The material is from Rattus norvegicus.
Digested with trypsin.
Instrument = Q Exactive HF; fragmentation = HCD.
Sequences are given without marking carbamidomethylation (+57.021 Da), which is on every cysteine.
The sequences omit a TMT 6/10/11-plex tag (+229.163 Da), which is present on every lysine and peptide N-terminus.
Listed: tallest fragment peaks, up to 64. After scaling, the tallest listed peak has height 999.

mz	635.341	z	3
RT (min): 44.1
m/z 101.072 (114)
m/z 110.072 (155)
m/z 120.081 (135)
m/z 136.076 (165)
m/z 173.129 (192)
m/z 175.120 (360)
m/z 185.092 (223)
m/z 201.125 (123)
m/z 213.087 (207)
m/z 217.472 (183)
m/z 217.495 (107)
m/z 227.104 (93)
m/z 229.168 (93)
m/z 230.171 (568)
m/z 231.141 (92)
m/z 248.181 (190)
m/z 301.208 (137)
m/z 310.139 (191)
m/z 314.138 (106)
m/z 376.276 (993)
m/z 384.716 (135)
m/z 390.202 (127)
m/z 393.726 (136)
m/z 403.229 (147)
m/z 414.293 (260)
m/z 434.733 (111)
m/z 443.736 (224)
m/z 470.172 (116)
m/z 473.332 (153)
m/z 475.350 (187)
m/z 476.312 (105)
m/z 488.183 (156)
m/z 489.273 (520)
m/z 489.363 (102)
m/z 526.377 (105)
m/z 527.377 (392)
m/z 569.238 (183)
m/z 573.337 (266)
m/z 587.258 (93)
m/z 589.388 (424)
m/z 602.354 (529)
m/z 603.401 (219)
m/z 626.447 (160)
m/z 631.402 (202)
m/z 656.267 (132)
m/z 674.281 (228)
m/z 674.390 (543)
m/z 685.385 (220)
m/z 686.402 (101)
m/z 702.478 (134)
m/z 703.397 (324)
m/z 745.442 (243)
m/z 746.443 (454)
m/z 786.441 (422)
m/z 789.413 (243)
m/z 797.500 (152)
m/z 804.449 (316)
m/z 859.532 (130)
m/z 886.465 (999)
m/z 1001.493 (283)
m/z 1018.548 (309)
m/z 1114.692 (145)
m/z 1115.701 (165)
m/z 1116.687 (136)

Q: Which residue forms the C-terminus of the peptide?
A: Arginine, written R.

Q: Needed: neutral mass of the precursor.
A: 1903.001 Da = 3 × (m/z − 1.00728).

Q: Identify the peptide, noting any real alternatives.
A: CVLTTVDPDTGIIDR (confidence 99%)

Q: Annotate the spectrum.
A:
  886.465 y8
  230.171 intact tag
  674.390 y6
  602.354 b3
  489.273 b2
  786.441 b5-H2O
  175.120 y1
  703.397 b4
  804.449 b5
  1018.548 b7
  1001.493 y9
  573.337 y5
  789.413 y7
  443.736 y8^2
  403.229 y3
  390.202 b1
  434.733 y8-H2O^2
  314.138 PDT internal

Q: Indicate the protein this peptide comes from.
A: Mitochondrial amidoxime reducing component 2 (Mtarc2, O88994), residues 274 to 288.

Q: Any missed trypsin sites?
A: Zero missed sites.

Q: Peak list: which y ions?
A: y1, y3, y5, y6, y7, y8 and y9.